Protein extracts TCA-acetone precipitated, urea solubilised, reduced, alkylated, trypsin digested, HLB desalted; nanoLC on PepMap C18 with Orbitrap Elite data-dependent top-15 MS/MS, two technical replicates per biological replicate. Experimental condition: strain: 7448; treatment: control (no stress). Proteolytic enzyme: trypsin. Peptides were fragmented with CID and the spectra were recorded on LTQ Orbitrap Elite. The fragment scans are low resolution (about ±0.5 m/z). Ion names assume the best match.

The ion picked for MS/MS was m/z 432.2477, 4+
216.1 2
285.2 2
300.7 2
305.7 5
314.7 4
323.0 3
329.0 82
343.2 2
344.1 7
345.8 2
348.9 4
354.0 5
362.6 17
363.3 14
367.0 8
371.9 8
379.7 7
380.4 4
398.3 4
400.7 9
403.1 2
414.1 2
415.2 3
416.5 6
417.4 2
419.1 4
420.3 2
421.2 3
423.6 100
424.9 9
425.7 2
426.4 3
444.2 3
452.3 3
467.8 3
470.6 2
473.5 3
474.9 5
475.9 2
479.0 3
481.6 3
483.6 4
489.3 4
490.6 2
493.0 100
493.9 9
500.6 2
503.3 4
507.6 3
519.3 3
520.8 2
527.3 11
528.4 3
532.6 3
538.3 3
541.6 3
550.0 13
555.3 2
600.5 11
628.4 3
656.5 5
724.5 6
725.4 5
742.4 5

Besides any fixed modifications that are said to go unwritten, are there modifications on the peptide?
None to report.

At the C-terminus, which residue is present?
Arginine (R)

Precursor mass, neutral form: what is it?
The m/z less the proton mass (1.00728), all multiplied by 4, is 1724.962 Da.

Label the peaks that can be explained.
y3 = 416.5 | y4 = 503.3 | y9²⁺ = 493.0 | y9³⁺ = 329.0 | y10²⁺ = 550.0 | y10³⁺ = 367.0 | y11²⁺ = 600.5 | y11³⁺ = 400.7 | b4 = 527.3 | b5 = 628.4 | b6 = 742.4 | b6²⁺ = 371.9 | y3 iso1 = 417.4 | b4 iso1 = 528.4

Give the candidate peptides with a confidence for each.
RQLETNPEAIASIKR (confident)

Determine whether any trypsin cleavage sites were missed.
2 altogether: after R1 and K14.

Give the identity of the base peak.
m/z: 493.0 | Ion: y9²⁺ | Description: the last 9 residues (PEAIASIKR), charge 2+

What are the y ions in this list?
y3, y4, y9, y10 and y11.

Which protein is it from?
Chaperone protein DnaK (dnaK, Q4AAR4, Mesomycoplasma hyopneumoniae), residues 57 to 71.